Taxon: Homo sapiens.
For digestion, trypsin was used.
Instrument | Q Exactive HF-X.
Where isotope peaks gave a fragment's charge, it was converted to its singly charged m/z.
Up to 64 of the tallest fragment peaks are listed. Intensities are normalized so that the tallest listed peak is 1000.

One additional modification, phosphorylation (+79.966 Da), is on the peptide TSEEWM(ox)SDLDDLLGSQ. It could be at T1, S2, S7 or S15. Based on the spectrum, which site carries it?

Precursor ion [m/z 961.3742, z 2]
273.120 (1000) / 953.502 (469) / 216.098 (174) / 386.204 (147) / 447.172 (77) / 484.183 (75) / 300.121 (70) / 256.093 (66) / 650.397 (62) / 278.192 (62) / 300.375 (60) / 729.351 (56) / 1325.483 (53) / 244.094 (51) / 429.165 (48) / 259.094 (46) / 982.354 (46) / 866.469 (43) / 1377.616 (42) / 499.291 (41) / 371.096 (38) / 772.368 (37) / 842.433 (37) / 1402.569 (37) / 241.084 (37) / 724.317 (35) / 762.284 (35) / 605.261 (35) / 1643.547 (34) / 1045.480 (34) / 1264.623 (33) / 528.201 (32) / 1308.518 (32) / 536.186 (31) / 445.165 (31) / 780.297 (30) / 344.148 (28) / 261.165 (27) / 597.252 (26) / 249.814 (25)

It sits on S15: TSEEWM(ox)SDLDDLLGS(ph)Q. There is a fit between y4 at 484.183, b8 at 982.354 and b11 at 1325.483 and S15, and none between y4 at 484.183, b8 at 982.354 and b11 at 1325.483 and S7. On the basis of b4 at 447.172, y4 at 484.183 and b11 at 1325.483, the site that fits is S15, not S2. The modification must be on S15, not on T1, to fit b4 at 447.172, y4 at 484.183 and b11 at 1325.483.

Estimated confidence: 95%
Fragment matches: 273.12 y3-H3PO4 | 216.10 y2-H3PO4 | 386.20 y4-H3PO4 | 447.17 b4 | 484.18 y4 | 300.12 b3-H2O | 729.35 y7-H3PO4 | 1325.48 b11 | 429.17 b4-H2O | 259.09 int. EE | 982.35 b8 | 1377.62 y12-H3PO4 | 499.29 y5-H3PO4 | 371.10 y3 | 842.43 y8-H3PO4 | 241.08 int. EE-H2O | 762.28 b6-H2O | 536.19 int. WM(ox)SD | 445.17 int. EEW | 780.30 b6 | 344.15 int. DLD | 597.25 y5